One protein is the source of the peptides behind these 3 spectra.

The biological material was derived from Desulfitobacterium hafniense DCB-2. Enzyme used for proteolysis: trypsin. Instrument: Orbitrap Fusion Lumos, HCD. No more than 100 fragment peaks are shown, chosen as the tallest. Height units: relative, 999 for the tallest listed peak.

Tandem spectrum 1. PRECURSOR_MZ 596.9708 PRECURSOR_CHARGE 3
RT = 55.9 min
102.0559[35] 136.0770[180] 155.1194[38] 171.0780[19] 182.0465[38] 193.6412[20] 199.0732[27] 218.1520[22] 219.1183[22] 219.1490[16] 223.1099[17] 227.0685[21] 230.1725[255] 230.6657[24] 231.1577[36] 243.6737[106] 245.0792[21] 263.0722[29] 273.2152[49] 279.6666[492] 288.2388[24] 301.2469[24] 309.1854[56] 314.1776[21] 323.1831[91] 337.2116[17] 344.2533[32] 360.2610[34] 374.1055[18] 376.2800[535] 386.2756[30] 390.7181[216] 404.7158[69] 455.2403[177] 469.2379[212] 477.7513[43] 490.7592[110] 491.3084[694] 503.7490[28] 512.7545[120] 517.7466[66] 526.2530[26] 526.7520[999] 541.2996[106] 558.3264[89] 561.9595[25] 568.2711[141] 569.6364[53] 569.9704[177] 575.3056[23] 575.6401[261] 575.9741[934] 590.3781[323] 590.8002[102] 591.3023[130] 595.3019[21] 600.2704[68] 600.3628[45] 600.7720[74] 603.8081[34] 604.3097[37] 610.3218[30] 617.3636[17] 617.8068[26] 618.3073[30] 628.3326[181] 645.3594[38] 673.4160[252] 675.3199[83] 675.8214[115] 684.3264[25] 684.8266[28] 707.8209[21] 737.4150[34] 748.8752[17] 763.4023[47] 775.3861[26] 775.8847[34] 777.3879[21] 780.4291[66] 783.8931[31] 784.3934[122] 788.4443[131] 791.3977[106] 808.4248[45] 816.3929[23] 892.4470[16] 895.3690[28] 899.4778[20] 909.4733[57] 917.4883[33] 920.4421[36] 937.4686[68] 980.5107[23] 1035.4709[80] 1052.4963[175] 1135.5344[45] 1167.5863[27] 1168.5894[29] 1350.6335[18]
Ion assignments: y1 (376.28) | y2 (491.31) | y3 (590.38) | y4 (737.42) | b1 (386.28) | b1++ (193.64) | b3 (558.33) | b3++ (279.67) | b4 (645.36) | b4++ (323.18) | b5 (808.42) | b5++ (404.72) | b6 (937.47) | b6++ (469.24) | b7 (1052.50) | b7++ (526.75) | b8++ (600.27) | y4-CH4SO (673.42) | y5-CH4SO (788.44) | y6-CH4SO (917.49) | y8-CH4SO (1167.59) | b3-NH3 (541.30) | b4-NH3 (628.33) | b4-H2O++ (314.18) | b5-NH3 (791.40) | b6-NH3 (920.44) | b7-NH3 (1035.47) | b7-H2O++ (517.75) | b8-CH4SO (1135.53) | a4 (617.36) | a5 (780.43) | a6 (909.47) | p-CH4SO+++ (575.64) | p-NH3+++ (591.30) | int ED-H2O (227.07) | int ED (245.08) | int DM(+15.99) (263.07) | Imm-E (102.06) | Imm-Y (136.08) | whole tag (230.17) | b8++ iso1 (600.77) | y8-CH4SO iso1 (1168.59)
Candidate peptides:
* (+229.16)-RGDSYEDM(+15.99)VDK(+229.16) - 99%

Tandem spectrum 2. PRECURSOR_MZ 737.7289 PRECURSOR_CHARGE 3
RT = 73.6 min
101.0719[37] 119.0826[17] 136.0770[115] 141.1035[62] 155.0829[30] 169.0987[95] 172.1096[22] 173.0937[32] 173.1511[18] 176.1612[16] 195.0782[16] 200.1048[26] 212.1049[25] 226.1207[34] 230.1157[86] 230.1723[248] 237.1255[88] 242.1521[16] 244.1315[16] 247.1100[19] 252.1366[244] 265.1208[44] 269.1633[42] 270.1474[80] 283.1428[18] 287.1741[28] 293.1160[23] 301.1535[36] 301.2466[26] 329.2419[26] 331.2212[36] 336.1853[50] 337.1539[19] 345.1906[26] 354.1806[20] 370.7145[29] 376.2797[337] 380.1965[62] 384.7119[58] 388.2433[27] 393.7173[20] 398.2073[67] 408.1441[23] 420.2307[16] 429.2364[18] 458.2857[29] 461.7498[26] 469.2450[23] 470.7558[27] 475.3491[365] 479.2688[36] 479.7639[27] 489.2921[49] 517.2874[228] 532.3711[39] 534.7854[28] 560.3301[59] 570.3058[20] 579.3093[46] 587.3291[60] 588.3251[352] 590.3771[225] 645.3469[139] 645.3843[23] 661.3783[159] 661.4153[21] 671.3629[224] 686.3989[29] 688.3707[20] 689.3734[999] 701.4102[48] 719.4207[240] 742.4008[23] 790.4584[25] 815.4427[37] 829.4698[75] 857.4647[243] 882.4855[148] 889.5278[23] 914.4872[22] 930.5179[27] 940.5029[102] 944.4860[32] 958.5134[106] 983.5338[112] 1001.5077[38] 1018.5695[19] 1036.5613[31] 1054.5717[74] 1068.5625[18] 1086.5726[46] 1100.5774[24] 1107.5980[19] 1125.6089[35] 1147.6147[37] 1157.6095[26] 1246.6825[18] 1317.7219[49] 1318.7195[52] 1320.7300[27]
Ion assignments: y1 (376.28) | y2 (475.35) | y3 (590.38) | y4 (719.42) | y5 (882.49) | y6 (983.53) | y7 (1054.57) | y8 (1125.61) | b1 (331.22) | b2 (388.24) | b3 (517.29) | b4 (588.33) | b5 (689.37) | b7 (857.46) | b8 (958.51) | b9 (1086.57) | b10 (1157.61) | y4-H2O (701.41) | y7-H2O (1036.56) | y8-H2O (1107.60) | b5-H2O (671.36) | b8-H2O (940.50) | b9-H2O (1068.56) | a3 (489.29) | a4 (560.33) | a5 (661.38) | a7 (829.47) | a8 (930.52) | int PA-CO (141.10) | int AT-H2O (155.08) | int PA (169.10) | int QA-CO (172.11) | int AT (173.09) | int QA (200.10) | int TQ-H2O (212.10) | int AAT-H2O (226.12) | int TQ (230.12) | int TY-CO (237.13) | int AAT (244.13) | int TY-H2O (247.11) | int ATP-H2O (252.14) | int TY (265.12) | int ATP (270.15) | int ATQ-H2O (283.14) | int YE (293.12) | int ATQ (301.15) | int PATQ (398.21) | int YED (408.14) | int PATQA (469.25) | Imm-Q (101.07) | Imm-Y (136.08) | whole tag (230.17)
Candidate peptides:
* (+229.16)-TGEATPATQAATYEDVK(+229.16) - 99%

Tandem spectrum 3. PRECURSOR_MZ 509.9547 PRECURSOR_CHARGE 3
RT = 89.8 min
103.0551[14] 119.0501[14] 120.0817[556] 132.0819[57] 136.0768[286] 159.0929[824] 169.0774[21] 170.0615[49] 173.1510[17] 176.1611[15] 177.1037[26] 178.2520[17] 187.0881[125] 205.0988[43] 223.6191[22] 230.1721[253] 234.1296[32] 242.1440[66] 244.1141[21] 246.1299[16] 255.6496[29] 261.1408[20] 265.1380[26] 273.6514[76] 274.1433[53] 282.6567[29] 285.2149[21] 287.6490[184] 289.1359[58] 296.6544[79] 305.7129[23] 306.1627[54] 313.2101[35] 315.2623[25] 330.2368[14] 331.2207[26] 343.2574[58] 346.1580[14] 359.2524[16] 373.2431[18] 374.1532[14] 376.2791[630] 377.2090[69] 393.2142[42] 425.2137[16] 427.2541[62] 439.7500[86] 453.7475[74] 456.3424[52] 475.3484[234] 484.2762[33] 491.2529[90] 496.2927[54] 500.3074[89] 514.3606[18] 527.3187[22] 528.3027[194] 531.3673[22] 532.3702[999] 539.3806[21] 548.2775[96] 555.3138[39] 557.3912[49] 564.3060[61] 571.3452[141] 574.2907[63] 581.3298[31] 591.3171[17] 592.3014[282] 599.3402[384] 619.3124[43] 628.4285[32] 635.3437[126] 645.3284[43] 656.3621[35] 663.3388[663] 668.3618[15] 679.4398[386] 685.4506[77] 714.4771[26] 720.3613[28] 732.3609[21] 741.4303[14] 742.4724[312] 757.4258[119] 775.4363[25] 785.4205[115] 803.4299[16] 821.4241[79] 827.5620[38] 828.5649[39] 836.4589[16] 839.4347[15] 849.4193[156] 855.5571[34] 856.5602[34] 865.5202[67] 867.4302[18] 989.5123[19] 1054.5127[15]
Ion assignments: y1 (376.28) | y2 (475.35) | y3 (532.37) | y4 (679.44) | y5 (865.52) | b1 (377.21) | b2 (491.25) | b3 (592.30) | b4 (663.34) | b5 (849.42) | y1-NH3 (359.25) | y3-H2O (514.36) | b2-CH4SO (427.25) | b3-CH4SO (528.30) | b3-H2O (574.29) | b4-CH4SO (599.34) | b4-H2O (645.33) | b5-CH4SO (785.42) | b7-CH4SO (989.51) | a3 (564.31) | a4 (635.34) | a5 (821.42) | int FG-CO (177.10) | int FG (205.10) | Imm-F (120.08) | Imm-W (159.09) | whole tag (230.17)
Candidate peptides:
* (+229.16)-M(+15.99)NTAWFGVK(+229.16) - 99%

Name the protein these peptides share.
Multifunctional fusion protein (secD, B8FQU8).

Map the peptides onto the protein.
MNTAWFGVK (398-406), TGEATPATQAATYEDVK (416-432), RGDSYEDMVDK (648-658).

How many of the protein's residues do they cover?
37 of 735 residues covered (5%).